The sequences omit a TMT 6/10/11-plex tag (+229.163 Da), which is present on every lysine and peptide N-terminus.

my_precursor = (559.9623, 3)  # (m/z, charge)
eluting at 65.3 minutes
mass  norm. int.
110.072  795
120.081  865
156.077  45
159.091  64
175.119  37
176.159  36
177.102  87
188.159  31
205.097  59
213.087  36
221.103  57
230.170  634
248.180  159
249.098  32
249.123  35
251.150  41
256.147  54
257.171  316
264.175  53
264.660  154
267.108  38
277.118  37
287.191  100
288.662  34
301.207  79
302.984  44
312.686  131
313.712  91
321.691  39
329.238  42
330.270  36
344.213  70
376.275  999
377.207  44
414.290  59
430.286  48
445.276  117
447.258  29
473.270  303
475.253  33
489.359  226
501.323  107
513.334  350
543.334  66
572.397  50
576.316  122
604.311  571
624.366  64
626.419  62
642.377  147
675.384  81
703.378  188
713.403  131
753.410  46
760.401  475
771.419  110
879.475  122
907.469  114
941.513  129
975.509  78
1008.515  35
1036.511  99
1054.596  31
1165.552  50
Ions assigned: imm H at 110.072, imm F at 120.081, imm W at 159.091, internal GF-28 at 177.102, internal GF at 205.097, cleaved tag at 230.170, internal EH-18 at 249.098, internal FE-28 at 249.123, y2(2+) at 257.171, internal EH at 267.108, internal FE at 277.118, b1 at 287.191, y3-18(2+) at 312.686, y3(2+) at 321.691, y1 at 376.275, y4-18(2+) at 377.207, a2 at 445.276, b2 at 473.270, y2 at 513.334, a3 at 576.316, b3 at 604.311, y3-18 at 624.366, y3 at 642.377, a4 at 675.384, b4 at 703.378, y4-18 at 753.410, b5 at 760.401, y4 at 771.419, a6 at 879.475, b6 at 907.469, y6 at 975.509, a7 at 1008.515, b7 at 1036.511, b8 at 1165.552
Best candidate: GWMVGFEEHK - high
PTMs: only the fixed ones | Chemical formula: C72[13C]8H118N16[15N]2O19S | Calculated mass: 1676.8750 Da | Mass error: -5.9 ppm | Intensity explained: 78% | Backbone bonds with an ion: 9 of 9 | Source protein: Dysferlin (DYSF, A0A9L0R8C2) | Location: 2150-2159 | Protein's organism: Equus caballus | Stretches of unproven order: none

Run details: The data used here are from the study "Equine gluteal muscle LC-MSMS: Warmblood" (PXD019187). The origin of the sample is Equus caballus. The protease used was trypsin. MS instrument: Q Exactive HF.